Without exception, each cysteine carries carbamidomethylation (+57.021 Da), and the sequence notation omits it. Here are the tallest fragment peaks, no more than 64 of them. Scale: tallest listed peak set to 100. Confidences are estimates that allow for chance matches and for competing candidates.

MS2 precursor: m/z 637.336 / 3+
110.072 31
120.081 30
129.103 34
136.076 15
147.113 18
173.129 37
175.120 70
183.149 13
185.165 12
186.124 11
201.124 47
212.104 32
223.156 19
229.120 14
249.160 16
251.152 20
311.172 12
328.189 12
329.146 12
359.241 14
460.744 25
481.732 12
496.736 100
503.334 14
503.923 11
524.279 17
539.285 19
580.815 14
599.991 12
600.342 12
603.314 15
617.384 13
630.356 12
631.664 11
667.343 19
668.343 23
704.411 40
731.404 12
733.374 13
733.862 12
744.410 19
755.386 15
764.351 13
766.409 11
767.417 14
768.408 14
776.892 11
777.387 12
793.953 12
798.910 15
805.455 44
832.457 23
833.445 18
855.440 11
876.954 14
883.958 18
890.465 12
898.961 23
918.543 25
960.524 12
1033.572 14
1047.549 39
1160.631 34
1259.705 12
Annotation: y1 +R = 175.120; y4 +SLK = 503.334; y5 +N = 617.384; y6 +S = 704.411; y7 +T = 805.455; y8 +L = 918.543; y9 +D = 1033.572; y13++ = 755.386; y14++ +S = 798.910; y15++ +L = 855.440; y16++ +S = 898.961; b2 +LS = 201.124; b7 = 764.351; y5-NH3 = 600.342; a2 = 173.129; precursor-NH3+++ = 631.664; int. VLD = 328.189
Sequence: LSLSPEVLDLTSNSLKR with a calcium ion in place of two protons (+37.947 Da); the site is not settled, 90%
From protein: Laminin subunit alpha-3 (LAMA3, Q16787); Protein positions: 2904-2920; Protein's organism: Homo sapiens; Neutral mass: 1908.986 Da

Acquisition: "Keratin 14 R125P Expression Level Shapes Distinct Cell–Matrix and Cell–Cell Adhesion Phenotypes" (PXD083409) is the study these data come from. Species: Homo sapiens. The sample: material: integrin adhesion complexes from keratinocytes; time: 72 h culture; extract: DTBP-crosslinked integrin adhesion complex isolation, in-gel trypsin digestion. Proteins were cut into peptides with trypsin. Data were collected on Q Exactive HF.